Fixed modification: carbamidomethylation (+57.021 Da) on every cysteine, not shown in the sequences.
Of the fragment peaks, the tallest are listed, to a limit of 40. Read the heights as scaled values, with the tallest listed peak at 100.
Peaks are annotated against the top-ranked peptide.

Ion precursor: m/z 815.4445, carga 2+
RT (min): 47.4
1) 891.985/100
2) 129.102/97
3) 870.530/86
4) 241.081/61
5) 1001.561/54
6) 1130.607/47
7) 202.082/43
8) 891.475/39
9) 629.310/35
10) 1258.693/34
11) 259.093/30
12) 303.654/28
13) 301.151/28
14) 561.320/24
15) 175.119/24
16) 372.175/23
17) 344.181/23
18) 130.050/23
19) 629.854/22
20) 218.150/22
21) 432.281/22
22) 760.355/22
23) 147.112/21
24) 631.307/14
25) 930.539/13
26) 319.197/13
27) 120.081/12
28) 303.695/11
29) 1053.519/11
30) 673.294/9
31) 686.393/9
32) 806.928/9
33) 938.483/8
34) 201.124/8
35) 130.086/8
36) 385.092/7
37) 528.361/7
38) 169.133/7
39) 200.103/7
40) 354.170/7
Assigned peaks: 129.102 is y1-H2O; 870.530 is y8; 241.081 is b2-H2O; 1001.561 is y9; 1130.607 is y10; 629.310 is b5; 1258.693 is y11; 259.093 is b2; 561.320 is y5; 372.175 is b3; 344.181 is a3; 130.050 is b1; 629.854 is y11++; 218.150 is y2; 432.281 is y4; 760.355 is b6; 147.112 is y1; 319.197 is y3; 686.393 is y12++; 806.928 is parent-NH3++; 201.124 is y2-NH3; 130.086 is y1-NH3; 354.170 is b3-H2O
Leading candidate: [Acetyl]-SEIKEMPLVELTAK, probability 0.99
Calculated monoisotopic mass: 1628.8695 Da | Precursor error: +3.0 ppm | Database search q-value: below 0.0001 | Precursor neutral mass: 1628.874 Da | Order taken from the database: P7-V9

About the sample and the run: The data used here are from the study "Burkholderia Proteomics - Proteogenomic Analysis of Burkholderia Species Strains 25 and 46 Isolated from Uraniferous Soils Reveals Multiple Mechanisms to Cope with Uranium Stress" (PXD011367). The sample derives from Burkholderia sp. H5.7(2011). The sample: strain: SRS-46; genome: SAMN08567954; material: cells; treatment: untreated (no uranium); dose: 0 µM uranium; time: 1 day; medium: 4 M medium with 0.04% yeast extract. Proteolysis: trypsin. The data come from Q Exactive.